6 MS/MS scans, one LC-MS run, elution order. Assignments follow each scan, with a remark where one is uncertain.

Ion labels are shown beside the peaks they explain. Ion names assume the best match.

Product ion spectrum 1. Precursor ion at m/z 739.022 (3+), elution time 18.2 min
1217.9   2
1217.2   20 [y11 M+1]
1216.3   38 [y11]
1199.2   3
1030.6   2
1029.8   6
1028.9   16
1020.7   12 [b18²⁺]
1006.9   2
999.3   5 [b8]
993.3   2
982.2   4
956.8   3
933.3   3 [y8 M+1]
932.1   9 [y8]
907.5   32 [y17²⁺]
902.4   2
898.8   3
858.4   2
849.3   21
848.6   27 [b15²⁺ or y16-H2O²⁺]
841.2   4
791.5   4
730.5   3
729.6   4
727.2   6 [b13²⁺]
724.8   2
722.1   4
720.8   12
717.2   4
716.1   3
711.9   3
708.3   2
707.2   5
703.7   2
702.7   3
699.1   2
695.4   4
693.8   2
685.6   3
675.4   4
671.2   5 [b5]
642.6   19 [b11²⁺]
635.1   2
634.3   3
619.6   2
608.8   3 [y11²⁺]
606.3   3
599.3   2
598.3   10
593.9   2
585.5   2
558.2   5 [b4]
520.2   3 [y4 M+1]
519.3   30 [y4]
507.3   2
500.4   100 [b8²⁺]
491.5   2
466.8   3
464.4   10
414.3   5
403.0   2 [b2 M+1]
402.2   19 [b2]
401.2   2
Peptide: (+229.16)-GDVGIRGDP(+15.99)GNP(+15.99)GQDSQER (prob. 0.70)
Neutral mass: 2214.044 Da

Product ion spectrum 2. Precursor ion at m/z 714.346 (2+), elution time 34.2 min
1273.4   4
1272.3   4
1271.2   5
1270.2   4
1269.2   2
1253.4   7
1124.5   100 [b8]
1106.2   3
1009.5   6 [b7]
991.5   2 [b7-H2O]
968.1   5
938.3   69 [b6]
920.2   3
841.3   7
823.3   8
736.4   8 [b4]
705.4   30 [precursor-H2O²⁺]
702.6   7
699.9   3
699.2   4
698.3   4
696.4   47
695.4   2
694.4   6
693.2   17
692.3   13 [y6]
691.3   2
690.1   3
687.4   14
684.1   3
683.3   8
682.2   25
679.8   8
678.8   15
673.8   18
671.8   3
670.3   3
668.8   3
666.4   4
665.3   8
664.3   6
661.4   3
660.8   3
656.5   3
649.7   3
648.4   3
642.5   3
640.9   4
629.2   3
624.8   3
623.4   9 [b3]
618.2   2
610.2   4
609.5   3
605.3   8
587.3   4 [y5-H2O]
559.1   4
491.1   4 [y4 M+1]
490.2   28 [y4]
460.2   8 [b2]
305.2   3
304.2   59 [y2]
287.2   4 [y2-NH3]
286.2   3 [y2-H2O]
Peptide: (+229.16)-TEYLSN(+0.98)ADER (prob. 0.99)
Theoretical neutral mass: 1426.6779 Da | Intensity explained: 52% | From protein: Cytoplasmic dynein 1 heavy chain 1 (DYNC1H1, Q14204) | Taxon: Homo sapiens | Neutral mass: 1426.677 Da | Residues whose order the peaks leave open: T1-E2, S5-N6, E9-R10

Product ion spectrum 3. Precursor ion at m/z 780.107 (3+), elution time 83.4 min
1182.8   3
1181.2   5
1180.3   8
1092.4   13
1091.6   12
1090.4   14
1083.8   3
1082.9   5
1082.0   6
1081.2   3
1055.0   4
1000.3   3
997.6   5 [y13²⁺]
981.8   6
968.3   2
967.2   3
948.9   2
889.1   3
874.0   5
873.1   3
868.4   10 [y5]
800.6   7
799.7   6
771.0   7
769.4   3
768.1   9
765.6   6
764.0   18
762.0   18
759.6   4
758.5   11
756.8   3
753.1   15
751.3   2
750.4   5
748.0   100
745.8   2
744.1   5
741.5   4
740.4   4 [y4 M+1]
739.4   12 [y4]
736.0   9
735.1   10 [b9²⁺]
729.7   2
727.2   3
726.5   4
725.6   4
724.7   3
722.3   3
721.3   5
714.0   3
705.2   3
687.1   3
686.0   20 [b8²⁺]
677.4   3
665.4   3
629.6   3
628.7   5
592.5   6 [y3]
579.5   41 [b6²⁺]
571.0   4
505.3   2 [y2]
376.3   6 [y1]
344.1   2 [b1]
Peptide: (+229.16)-NVQK(+229.16)NDVNVEFSEK(+229.16) with an M+1 precursor (prob. 0.99)
Theoretical neutral mass: 2336.2945 Da | Intensity explained: 23% | From protein: Protein SGT1 homolog (SUGT1, Q9Y2Z0) | Taxon: Homo sapiens | Neutral mass: 2337.299 Da (M+1 peak) | Residues whose order the peaks leave open: V2-D6, V7-N8

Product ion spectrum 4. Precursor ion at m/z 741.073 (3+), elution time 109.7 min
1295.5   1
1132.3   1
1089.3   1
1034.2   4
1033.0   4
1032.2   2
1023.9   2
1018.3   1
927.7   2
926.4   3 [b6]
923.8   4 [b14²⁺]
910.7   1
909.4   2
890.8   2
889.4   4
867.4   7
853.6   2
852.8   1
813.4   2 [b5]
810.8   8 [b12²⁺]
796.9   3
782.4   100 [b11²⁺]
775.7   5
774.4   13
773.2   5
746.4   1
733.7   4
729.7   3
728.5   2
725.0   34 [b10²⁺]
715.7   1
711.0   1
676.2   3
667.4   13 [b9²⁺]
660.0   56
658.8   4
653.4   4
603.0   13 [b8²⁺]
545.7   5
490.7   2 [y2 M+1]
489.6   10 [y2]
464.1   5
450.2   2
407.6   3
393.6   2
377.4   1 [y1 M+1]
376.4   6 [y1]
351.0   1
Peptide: (+229.16)-RGPC(+57.02)IIYN(+0.98)EDNGIIK(+229.16) (prob. 0.75) / (+229.16)-RGPC(+57.02)IIYNEDN(+0.98)GIIK(+229.16) (prob. 0.20)
The doubt is over which residue is modified.
From protein: Large ribosomal subunit protein uL4 (RPL4, P36578) | Taxon: Homo sapiens | Neutral mass: 2220.197 Da

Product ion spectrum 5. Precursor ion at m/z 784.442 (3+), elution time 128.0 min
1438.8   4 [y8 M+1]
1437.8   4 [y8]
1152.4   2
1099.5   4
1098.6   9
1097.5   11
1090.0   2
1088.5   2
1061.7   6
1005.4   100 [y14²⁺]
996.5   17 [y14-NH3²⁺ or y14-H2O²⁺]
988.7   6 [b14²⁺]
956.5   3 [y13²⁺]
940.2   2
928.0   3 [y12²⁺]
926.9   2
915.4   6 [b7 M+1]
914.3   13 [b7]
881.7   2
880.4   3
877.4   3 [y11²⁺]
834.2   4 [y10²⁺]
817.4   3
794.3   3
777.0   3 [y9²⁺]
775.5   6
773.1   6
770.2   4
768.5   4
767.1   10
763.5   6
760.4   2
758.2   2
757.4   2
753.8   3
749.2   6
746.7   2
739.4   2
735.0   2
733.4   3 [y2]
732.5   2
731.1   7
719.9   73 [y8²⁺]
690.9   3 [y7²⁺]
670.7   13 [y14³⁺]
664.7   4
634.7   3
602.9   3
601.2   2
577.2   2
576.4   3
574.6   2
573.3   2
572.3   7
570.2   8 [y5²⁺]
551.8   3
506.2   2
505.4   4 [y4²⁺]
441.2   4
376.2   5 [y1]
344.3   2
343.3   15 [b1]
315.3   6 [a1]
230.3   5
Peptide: (+229.16)-IPGTSNN(+0.98)GLEEEFK(+229.16)K(+229.16) (prob. 0.98)
Theoretical neutral mass: 2350.2989 Da | Intensity explained: 64% | From protein: Receptor-type tyrosine-protein phosphatase alpha (PTPRA, P18433) | Taxon: Homo sapiens | Neutral mass: 2350.304 Da | Residues whose order the peaks leave open: L9-E10, E12-F13

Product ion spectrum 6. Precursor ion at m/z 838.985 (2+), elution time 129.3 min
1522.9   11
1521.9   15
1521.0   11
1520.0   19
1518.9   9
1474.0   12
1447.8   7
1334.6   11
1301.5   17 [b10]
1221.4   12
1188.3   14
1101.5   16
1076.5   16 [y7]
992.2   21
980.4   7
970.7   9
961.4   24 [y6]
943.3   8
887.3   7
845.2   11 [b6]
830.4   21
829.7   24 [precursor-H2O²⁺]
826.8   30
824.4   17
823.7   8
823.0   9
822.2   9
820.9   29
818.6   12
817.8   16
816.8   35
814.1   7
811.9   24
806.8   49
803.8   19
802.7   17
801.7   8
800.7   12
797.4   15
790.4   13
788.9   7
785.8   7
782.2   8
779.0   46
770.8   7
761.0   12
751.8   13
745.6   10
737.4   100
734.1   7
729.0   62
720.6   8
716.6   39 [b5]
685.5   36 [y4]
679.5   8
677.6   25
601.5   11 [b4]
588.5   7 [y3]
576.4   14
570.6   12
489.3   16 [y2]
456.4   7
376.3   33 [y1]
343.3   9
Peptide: (+229.16)-SANVN(+0.98)EFPVLK(+229.16) (prob. 0.99)
Theoretical neutral mass: 1675.9551 Da | Intensity explained: 21% | From protein: Exportin-2 (CSE1L, P55060) | Taxon: Homo sapiens | Neutral mass: 1675.955 Da | Residues whose order the peaks leave open: S1-V4

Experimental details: Sample species: Homo sapiens. The sample: run type: fraction series; material: hiPSC-derived pancreatic endocrine cells and adult pancreatic islets (mixed in TMT pool); extract: basic pH reversed-phase peptide fraction. Enzyme used for proteolysis: trypsin. Spectra were recorded on Orbitrap Fusion using CID fragmentation. The fragment scans are low resolution (about ±0.5 m/z).